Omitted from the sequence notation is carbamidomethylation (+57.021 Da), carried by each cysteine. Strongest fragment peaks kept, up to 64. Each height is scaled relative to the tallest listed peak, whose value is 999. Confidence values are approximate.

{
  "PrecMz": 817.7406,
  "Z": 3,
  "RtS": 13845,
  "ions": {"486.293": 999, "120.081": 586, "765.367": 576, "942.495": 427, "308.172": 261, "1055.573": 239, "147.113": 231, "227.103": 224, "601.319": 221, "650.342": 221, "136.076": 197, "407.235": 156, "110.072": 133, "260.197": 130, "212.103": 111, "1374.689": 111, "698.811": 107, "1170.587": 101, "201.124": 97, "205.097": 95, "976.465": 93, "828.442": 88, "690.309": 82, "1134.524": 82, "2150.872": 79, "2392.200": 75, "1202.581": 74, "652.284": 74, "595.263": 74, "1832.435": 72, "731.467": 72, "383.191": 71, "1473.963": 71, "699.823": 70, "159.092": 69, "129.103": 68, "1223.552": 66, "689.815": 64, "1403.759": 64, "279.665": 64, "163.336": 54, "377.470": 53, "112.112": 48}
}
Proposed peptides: {"IGHVGWDPNTGFDLNNLDPELK": 0.99}
PTMs: none | Theoretical neutral mass: 2450.1866 Da | Precursor error: +5.4 ppm | Share of listed intensity explained: 79% | From protein: Actin nucleation-promoting factor WASL (WASL, O00401) | Taxon: Homo sapiens | Order not shown by the fragments: I1-H3, G5-W6, P8-N9, F12-D13, N16-L17, P19-E20
Fragment ions: y4 486.293, imm(F) 120.081, b7 765.367, y8 942.495, b3 308.172, y9 1055.573, y1 147.113, internal PE 227.103, y5 601.319, b6 650.342, b4 407.235, imm(H) 110.072, y2 260.197, internal PN 212.103, y12 1374.689, b13²⁺ 698.811, internal GF 205.097, b9 976.465, y7 828.442, b13-NH3²⁺ 690.309, b11 1134.524, b7²⁺ 383.191, imm(W) 159.092, y1-H2O 129.103, b13-H2O²⁺ 689.815

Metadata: Sample origin: Homo sapiens. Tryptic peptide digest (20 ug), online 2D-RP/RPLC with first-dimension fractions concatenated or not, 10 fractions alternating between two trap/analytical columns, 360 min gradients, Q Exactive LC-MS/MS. Recorded for this sample: fraction: 10. Acquired with HCD fragmentation.